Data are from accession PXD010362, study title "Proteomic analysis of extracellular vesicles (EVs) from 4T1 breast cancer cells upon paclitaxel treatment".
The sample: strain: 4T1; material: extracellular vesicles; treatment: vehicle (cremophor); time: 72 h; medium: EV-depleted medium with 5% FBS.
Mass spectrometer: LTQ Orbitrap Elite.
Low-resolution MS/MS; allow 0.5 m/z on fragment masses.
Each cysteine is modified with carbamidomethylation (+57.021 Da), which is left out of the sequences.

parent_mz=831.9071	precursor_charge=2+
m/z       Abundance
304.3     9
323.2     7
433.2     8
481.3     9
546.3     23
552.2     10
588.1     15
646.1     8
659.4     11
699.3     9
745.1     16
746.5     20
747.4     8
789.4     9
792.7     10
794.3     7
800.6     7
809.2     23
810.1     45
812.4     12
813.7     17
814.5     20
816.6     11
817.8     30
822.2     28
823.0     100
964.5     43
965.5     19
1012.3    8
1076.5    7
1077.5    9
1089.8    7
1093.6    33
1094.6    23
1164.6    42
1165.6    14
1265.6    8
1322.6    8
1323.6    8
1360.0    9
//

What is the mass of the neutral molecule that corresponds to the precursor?
It comes to 1661.800 Da, via (m/z − 1.00728) × 2.

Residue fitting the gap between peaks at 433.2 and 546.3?
That is a gap of 113.1, so it matches leucine or isoleucine (L/I) (residue mass 113.1).

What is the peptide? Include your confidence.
{"[Ammonia-loss]-QKTGTAEMSSILEER": 0.99}

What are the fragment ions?
- y2, 304.3
- y3, 433.2
- y4, 546.3
- y5, 659.4
- y6, 746.5
- y8, 964.5
- y9, 1093.6
- y10, 1164.6
- y11, 1265.6
- y12, 1322.6
- b7, 699.3
- b14++, 745.1
- y9-NH3, 1076.5
- b3-H2O, 323.2
- b5-H2O, 481.3
- b6-H2O, 552.2
- b8-H2O, 812.4
- precursor-H2O++, 823.0
- y6 M+1, 747.4
- y8 M+1, 965.5
- y9 M+1, 1094.6
- y10 M+1, 1165.6
- y12 M+1, 1323.6

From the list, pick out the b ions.
b7 and b14.

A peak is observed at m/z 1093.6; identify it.
What appears at m/z 1093.6 is y9, namely the last 9 residues (EMSSILEER), charge 1+.